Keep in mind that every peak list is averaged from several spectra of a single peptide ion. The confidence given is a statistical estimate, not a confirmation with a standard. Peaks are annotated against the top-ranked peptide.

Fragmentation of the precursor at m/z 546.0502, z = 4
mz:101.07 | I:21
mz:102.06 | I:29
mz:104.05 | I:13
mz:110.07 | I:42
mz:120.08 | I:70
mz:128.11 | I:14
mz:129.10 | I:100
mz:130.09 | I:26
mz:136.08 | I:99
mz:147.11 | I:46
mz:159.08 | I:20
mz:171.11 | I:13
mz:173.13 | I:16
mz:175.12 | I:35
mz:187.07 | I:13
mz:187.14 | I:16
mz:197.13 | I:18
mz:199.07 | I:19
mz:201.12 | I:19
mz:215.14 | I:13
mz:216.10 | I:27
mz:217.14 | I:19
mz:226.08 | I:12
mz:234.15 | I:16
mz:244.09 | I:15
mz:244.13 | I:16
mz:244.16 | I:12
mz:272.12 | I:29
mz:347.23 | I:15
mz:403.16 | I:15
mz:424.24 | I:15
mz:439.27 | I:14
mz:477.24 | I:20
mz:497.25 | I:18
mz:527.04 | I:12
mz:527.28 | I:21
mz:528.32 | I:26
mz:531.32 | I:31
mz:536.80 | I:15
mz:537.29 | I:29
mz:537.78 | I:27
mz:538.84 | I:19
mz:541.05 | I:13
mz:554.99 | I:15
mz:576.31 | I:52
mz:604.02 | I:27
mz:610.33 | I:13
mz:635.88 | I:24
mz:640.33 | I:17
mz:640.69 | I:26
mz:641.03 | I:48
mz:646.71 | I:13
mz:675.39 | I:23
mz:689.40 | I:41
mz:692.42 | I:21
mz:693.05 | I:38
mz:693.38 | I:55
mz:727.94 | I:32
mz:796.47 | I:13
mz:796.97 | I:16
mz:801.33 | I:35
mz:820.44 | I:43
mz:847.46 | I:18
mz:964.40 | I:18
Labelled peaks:
| m/z | ion |
|---|---|
| 101.07 | immonium Q |
| 102.06 | immonium E |
| 110.07 | immonium H |
| 120.08 | immonium F |
| 175.12 | y1 |
| 216.10 | a2 |
| 226.08 | b2-H2O |
| 244.09 | b2 |
| 531.32 | y14+++ |
| 538.84 | y9++ |
| 554.99 | y15+++ |
| 604.02 | y16+++ |
| 635.88 | y11++ |
| 646.71 | y17+++ |
| 692.42 | y12++ |
| 727.94 | y13++ |
| 796.47 | y14++ |
| 796.97 | y14++ isotope |
Interpretation: NEQFAHALGHALHRPTILR 99%
Calculated mass: 2180.1715 Da; Backbone bonds with an ion: 9 of 18; Order taken from the database: N1-E2, G9-H10, A11-L18

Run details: The sample was sourced from Escherichia coli. Fragmented by HCD.